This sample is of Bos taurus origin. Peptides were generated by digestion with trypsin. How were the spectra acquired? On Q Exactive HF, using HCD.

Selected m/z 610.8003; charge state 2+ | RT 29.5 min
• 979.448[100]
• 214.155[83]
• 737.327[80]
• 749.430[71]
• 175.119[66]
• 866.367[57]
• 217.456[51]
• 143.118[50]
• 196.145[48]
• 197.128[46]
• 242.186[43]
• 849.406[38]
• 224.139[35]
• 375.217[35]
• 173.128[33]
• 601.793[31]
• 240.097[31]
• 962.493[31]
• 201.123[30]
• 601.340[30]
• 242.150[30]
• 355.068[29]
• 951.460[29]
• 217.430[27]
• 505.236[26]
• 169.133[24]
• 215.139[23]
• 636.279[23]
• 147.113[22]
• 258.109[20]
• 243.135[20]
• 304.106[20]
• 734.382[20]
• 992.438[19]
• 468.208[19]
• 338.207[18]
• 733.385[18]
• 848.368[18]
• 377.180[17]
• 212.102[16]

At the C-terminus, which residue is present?
R (arginine).

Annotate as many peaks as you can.
175.119 [y1+], 377.180 [y3+], 505.236 [y4+], 636.279 [y5+], 737.327 [y6+], 866.367 [y7+], 979.448 [y8+], 242.150 [b2+], 848.368 [y7-H2O+], 224.139 [b2-H2O+], 338.207 [b3-NH3+], 214.155 [a2+], 601.793 [p-H2O++], 215.139 [int. LE-CO], 243.135 [int. LE]

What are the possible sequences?
QILETMQSDR (firm, 99%)